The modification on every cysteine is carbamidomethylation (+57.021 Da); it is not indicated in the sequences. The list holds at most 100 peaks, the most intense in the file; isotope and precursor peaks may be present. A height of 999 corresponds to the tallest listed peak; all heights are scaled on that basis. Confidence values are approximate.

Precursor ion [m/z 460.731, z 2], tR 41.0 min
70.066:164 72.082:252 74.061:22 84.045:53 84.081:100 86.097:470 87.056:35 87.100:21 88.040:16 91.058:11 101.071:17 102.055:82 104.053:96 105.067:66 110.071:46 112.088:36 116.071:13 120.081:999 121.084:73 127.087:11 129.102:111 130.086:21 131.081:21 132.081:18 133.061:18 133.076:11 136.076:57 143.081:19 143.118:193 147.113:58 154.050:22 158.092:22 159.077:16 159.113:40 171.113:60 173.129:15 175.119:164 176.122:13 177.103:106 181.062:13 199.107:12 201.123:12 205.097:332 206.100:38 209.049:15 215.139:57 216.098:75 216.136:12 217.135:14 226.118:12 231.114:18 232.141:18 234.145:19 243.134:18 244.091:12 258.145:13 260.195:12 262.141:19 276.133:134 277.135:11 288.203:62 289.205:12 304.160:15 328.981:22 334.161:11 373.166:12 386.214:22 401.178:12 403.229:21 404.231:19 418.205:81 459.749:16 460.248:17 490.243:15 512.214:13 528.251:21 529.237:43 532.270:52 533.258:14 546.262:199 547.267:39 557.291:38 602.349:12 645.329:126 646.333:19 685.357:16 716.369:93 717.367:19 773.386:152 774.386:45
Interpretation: FGAVQNER, high, 99%
Modified residues: none
Chemical formula: C39H61N13O13
Calculated monoisotopic mass: 919.4512 Da
Intensity explained: 63%
Backbone bonds with an ion: 7 of 7
Observed mass: 919.447 Da
Annotated peaks: Imm-V at 72.082, Imm-E-H2O at 84.045, Imm-N at 87.056, Imm-Q at 101.071, Imm-E at 102.055, Imm-R-NH3 at 112.088, Imm-F at 120.081, Imm-F 13C at 121.084, internal AV-CO at 143.118, y1-NH3 at 158.092, internal AV at 171.113, y1 at 175.119, y1 13C at 176.122, a2 at 177.103, b2 at 205.097, b2 13C at 206.100, internal NE-CO at 216.098, internal NE at 244.091, b3 at 276.133, b3 13C at 277.135, y2 at 304.160, y3-NH3 at 401.178, y3 at 418.205, y4-H2O at 528.251, y4-NH3 at 529.237, y4 at 546.262, y4 13C at 547.267, y5 at 645.329, y5 13C at 646.333, y6 at 716.369, y6 13C at 717.367, y7 at 773.386, y7 13C at 774.386

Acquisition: organism=Glycine max. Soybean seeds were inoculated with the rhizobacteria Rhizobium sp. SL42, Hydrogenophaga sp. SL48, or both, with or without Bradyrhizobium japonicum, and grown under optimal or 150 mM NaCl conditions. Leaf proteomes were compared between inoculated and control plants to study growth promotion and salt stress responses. Recorded for this sample: material: leaf; setting: growth chamber, vermiculite; time: 28 days after planting. Digested with trypsin. MS instrument: Q Exactive HF.